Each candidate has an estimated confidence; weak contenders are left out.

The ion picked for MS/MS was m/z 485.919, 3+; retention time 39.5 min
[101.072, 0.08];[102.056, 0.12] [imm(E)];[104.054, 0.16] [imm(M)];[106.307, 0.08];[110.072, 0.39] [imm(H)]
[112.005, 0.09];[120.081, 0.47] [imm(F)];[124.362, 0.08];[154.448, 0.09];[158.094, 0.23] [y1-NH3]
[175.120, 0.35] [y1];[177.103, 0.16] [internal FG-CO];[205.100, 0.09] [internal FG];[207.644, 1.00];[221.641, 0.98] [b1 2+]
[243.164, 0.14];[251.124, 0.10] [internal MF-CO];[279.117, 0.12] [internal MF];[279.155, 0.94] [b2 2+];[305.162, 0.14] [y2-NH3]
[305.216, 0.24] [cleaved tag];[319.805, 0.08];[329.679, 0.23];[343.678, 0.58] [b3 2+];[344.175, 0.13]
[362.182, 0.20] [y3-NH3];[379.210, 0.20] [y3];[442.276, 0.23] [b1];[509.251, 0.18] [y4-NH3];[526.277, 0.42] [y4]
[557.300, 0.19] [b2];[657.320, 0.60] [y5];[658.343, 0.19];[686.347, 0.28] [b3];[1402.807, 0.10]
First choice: [TMTpro]-HDEIMFGFR (near certain, 99%)
PTMs: a TMTpro tag on the N-terminus; Elemental formula: C60[13C]7H99N15[15N]2O17S; Calculated monoisotopic mass: 1454.7301 Da; Intensity explained: 76%; Backbone bonds with an ion: 7 of 8; Source protein: Exostosin-like 3 (Extl3, Q9WVL6); Protein positions: 750-758; Taxon: Mus musculus

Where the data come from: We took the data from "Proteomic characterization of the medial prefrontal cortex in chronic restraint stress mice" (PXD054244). The biological material was derived from Mus musculus. Sample conditions: material: medial prefrontal cortex. Protease for the digest: trypsin. Instrument of acquisition: Orbitrap Fusion Lumos.